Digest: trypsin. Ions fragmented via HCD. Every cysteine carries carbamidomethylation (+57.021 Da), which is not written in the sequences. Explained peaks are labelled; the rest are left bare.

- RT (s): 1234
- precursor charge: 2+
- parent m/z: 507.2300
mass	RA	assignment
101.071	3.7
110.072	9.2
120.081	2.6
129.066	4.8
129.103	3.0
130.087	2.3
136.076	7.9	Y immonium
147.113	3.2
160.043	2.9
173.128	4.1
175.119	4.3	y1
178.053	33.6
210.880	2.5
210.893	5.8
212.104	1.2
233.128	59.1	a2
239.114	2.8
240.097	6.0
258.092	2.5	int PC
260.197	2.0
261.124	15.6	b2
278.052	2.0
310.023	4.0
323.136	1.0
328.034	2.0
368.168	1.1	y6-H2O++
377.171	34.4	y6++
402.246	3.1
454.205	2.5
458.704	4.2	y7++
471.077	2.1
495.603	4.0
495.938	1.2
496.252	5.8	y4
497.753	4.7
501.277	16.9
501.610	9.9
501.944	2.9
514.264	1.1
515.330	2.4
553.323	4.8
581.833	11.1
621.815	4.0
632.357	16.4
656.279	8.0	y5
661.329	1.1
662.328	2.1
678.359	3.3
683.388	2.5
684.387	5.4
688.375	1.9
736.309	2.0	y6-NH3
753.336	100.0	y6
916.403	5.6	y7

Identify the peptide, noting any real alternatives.
1. PYPCTGYR, secure, 99%

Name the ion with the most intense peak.
m/z 753.336 represents y6, namely the last 6 residues (PCTGYR), charge 1+.